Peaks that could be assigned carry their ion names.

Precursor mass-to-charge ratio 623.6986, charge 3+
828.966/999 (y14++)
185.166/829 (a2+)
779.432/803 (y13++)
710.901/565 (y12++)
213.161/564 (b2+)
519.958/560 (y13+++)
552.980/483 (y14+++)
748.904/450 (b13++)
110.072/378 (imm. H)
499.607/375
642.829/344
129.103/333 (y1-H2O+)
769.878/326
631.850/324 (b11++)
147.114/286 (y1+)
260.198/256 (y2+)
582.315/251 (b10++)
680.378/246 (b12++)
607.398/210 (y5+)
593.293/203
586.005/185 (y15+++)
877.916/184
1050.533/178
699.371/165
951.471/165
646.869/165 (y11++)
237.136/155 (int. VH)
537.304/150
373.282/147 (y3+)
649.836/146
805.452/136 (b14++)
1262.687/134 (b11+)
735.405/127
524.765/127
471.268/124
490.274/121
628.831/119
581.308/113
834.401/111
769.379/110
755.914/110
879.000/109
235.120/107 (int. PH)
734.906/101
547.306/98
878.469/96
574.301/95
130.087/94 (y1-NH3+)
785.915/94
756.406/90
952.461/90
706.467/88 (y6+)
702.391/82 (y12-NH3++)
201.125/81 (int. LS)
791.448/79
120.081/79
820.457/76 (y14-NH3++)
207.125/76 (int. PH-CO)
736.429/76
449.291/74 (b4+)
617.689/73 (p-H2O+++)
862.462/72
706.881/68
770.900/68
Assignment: LVVHQLSRDDVPHLLK (99%)
Modified residues: none; Elemental formula: C84H141N25O23; Precursor mass error: +5.7 ppm; Backbone bonds with an ion: 11 of 15; Neutral mass: 1868.074 Da; Residues the ladder does not order: L6-D10

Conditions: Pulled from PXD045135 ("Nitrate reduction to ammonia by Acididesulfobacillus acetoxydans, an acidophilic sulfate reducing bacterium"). The material is from Acididesulfobacillus acetoxydans. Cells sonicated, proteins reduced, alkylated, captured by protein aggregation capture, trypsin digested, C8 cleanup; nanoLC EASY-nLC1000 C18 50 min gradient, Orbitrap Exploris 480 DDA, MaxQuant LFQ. Conditions of this sample: strain: DSM 29876; material: cells; medium: anoxic basal medium with glycerol and yeast extract; time: mid-exponential phase; treatment: nitrate as electron acceptor (20 mM nitrate). enzyme=trypsin. Measured on Orbitrap Exploris 480 (HCD).